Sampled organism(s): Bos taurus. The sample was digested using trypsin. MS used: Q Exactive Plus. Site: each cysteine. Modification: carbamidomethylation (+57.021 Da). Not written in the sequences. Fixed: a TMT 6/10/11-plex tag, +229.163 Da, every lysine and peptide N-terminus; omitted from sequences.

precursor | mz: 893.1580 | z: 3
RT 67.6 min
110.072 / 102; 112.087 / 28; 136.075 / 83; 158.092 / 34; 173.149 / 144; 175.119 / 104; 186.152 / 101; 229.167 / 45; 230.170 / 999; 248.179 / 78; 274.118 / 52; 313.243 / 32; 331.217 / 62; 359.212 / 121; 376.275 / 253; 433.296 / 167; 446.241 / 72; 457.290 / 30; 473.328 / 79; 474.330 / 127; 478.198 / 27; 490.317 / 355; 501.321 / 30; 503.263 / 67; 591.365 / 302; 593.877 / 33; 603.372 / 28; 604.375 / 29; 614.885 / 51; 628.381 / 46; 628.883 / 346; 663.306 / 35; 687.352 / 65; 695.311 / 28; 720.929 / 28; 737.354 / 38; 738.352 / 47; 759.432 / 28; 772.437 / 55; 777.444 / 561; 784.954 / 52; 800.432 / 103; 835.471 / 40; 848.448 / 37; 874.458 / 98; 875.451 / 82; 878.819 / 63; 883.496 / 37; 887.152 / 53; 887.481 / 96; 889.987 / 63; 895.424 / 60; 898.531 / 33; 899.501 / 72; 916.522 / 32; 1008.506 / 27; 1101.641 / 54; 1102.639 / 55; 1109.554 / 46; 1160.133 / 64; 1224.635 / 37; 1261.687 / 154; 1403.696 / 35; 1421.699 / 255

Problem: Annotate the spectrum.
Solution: {"y7": 695.311, "y9": 895.424, "y10": 1008.506, "y11": 1109.554, "y14": 1421.699, "y15++": 889.987, "y21++": 1160.133, "b1": 359.212, "b2": 446.241, "b3": 503.263, "b5": 687.352, "b6": 800.432, "b7": 899.501, "b8++": 628.883, "b10++": 720.929, "b11++": 784.954, "b12++": 835.471, "y14-H2O": 1403.696, "b13-NH3++": 883.496, "a1": 331.217, "a6": 772.437, "precursor-H2O+++": 887.152, "precursor-NH3+++": 887.481, "intact tag": 230.170}

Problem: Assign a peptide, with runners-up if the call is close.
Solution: ESGPSLVKPSQTLSLTCTASGV, confident

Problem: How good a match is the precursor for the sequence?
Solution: Calc. m/z 893.1543, error +4.2 ppm.

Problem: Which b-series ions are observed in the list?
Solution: b1, b2, b3, b5, b6, b7, b8, b10, b11 and b12.